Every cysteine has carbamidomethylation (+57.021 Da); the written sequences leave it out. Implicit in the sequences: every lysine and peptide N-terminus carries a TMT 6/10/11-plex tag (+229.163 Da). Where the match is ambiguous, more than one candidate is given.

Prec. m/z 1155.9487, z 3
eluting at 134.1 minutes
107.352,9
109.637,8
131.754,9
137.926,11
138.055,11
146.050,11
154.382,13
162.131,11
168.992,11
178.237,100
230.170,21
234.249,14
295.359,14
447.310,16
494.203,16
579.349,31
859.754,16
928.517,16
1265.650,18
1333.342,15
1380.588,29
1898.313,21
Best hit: VLEDNKLPGAICSLTCGGADIGTAM(+15.99)AK, weak
Measured neutral mass: 3464.824 Da
Assigned peaks:
ion	m/z
b6²⁺	579.349
intact tag	230.170
b20²⁺	1265.650
b13²⁺	928.517
y2	447.310

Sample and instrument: The sample material stems from Felis catus. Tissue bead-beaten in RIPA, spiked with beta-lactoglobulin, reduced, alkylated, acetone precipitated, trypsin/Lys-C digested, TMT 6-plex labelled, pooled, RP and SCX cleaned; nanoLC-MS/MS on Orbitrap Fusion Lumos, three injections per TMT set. Conditions of this sample: material: kidney cortex. The proteins underwent trypsin digestion. Acquired on Orbitrap Fusion Lumos.